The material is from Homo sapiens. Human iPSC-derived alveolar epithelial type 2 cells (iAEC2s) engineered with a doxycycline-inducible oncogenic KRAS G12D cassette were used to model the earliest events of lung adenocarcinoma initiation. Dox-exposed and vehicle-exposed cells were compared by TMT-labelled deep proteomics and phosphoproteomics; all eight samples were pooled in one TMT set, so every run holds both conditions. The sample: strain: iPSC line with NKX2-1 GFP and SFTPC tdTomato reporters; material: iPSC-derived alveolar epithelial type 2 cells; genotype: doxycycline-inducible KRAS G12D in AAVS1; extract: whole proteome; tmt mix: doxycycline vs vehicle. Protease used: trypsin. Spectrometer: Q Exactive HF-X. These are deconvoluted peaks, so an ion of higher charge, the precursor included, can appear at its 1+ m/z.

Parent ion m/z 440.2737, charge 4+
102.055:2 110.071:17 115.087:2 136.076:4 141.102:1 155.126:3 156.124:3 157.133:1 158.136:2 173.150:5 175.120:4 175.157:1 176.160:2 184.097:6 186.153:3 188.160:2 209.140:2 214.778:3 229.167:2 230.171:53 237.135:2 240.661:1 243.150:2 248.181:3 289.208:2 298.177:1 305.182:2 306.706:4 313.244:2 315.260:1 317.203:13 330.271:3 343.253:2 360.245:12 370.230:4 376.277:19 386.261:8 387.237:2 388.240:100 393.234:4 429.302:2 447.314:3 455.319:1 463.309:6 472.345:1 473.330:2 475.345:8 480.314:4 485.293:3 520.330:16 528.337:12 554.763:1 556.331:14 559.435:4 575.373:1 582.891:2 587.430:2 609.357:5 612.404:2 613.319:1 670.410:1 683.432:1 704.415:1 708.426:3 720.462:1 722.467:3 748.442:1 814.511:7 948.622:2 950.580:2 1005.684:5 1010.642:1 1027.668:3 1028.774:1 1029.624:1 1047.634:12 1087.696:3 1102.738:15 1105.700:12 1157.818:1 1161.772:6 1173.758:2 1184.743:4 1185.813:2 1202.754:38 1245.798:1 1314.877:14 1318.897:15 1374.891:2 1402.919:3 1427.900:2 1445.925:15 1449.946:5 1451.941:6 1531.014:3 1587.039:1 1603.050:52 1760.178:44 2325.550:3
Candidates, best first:
* (tmt)-QTPDSGK(tmt)PLK(tmt) | medium
Fragment assignments: cleaved tag (230.17), y1+ (376.28), y4++ (472.35), a3+ (528.34), b3+ (556.33), y7-H2O+ (1184.74), y7+ (1202.75)